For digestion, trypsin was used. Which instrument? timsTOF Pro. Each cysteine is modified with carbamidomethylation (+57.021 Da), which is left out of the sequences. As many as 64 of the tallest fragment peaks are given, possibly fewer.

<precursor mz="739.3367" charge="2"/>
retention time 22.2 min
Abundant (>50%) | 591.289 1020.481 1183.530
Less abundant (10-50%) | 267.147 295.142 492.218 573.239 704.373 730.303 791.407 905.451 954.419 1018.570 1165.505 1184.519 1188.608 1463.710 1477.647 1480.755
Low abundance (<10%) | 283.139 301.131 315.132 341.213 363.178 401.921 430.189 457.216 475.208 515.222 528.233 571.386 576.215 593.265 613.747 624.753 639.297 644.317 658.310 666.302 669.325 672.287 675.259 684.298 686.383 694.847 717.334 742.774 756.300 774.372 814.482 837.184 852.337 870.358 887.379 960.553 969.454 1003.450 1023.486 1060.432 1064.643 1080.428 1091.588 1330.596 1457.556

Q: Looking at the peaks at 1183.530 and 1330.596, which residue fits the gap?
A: That is a gap of 147.066, so it matches phenylalanine (F) (residue mass 147.068).

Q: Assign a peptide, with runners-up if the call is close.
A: FFYDNSLVEGMR (99%)

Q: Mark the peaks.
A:
363.18  y3
492.22  y4
591.29  y5
704.37  y6
791.41  y7
905.45  y8
1020.48  y9
1183.53  y10
1330.60  y11
295.14  b2
573.24  b4
887.38  b7
774.37  y7-NH3
1003.45  y9-NH3
1165.51  y10-H2O
756.30  b6-H2O
870.36  b7-NH3
969.45  b8-NH3
267.15  a2
430.19  int DNSL

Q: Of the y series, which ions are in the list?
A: y3, y4, y5, y6, y7, y8, y9, y10 and y11.

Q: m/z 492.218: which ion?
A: m/z 492.218 is identified as y4, representing the last 4 residues (EGMR), charge 1+.

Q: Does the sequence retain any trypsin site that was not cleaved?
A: Zero missed sites.